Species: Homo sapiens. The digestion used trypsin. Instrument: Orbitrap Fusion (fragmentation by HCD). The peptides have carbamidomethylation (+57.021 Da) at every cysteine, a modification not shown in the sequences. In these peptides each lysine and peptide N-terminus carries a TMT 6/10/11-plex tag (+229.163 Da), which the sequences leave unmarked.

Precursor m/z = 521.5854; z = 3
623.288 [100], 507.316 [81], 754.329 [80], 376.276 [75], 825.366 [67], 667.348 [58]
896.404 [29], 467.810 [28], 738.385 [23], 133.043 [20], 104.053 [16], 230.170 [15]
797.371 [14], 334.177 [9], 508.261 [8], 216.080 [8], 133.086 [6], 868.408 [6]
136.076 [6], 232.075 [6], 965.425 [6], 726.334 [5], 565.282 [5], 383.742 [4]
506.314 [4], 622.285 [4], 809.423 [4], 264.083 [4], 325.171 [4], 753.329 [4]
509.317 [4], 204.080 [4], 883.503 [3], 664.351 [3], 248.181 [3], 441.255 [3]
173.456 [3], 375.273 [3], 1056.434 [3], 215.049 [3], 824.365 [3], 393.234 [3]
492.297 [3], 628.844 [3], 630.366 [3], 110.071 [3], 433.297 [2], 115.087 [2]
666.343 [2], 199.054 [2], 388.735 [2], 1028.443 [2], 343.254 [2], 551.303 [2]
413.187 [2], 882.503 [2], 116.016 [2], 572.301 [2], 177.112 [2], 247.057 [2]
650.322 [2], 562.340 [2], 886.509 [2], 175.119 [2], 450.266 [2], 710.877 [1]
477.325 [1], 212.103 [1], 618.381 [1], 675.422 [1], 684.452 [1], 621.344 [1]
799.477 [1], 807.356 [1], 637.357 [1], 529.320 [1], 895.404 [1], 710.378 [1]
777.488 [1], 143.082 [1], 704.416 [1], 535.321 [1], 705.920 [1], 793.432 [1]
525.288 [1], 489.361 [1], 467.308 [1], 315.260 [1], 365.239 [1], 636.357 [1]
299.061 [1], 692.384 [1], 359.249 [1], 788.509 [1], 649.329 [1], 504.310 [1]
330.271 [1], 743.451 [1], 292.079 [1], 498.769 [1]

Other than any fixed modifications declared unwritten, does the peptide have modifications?
No, none to report.

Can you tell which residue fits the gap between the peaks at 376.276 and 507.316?
Gap 131.040: methionine (M), residue mass 131.040.

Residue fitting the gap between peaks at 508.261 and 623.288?
The peaks are 115.027 apart, matching aspartate (D) with residue mass 115.027.

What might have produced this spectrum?
YDDMAACMK
Confidence: confident
Other candidates: -

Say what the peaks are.
y1 at 376.276 | y2 at 507.316 | y3 at 667.348 | y3 2+ at 334.177 | y4 at 738.385 | y5 at 809.423 | b1 at 393.234 | b2 at 508.261 | b3 at 623.288 | b4 at 754.329 | b5 at 825.366 | b6 at 896.404 | b7 at 1056.434 | y1-NH3 at 359.249 | y3-NH3 at 650.322 | b5-H2O at 807.356 | a1 at 365.239 | a4 at 726.334 | a5 at 797.371 | a6 at 868.408 | a7 at 1028.443 | int. AA-CO at 115.087 | int. AA at 143.082 | int. AC-CO at 204.080 | int. AC at 232.075 | int. CM-CO at 264.083 | int. CM at 292.079 | imm(M) at 104.053 | imm(C(cam)) at 133.043 | imm(Y) at 136.076 | cleaved tag at 230.170

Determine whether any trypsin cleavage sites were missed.
No missed cleavages.

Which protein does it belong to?
14-3-3 protein zeta/delta (YWHAZ, P63104), residues 19 to 27.

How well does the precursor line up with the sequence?
The computed m/z is 521.5854; the error is therefore -0.1 ppm.